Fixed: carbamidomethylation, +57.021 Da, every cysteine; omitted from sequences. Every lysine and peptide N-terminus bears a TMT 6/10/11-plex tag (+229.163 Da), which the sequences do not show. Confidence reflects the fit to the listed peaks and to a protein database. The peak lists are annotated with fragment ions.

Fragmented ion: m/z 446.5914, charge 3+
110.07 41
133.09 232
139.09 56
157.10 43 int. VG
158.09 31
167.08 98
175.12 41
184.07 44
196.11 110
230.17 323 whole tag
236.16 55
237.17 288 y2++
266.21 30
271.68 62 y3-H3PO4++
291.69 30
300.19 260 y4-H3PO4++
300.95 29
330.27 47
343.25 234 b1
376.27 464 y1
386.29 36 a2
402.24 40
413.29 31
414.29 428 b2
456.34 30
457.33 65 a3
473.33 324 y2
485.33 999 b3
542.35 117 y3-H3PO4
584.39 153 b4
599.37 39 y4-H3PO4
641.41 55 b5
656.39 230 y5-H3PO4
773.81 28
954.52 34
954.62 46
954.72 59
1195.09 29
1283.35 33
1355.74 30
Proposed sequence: LAAVGGS(ph)PK [99%]
Mods: phosphorylation on S7
Chemical formula: C51[13C]8H103N12[15N]2O18P
Theoretical neutral mass: 1336.7521 Da
Matched intensity: 77%
Bonds covered: 7 of 8
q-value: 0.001
Species: Chlamydomonas reinhardtii
Order not fixed by the main ion series: G6-S7

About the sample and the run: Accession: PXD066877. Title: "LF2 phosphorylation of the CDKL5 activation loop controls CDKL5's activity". Sampled organism(s): Chlamydomonas reinhardtii. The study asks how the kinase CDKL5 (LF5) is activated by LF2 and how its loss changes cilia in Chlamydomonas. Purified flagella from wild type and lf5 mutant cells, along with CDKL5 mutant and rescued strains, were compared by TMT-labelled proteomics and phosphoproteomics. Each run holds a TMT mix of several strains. Sample details: method: TMT 6-plex, Q Exactive Plus. The digestion used trypsin. Tandem mass spectra were obtained by HCD.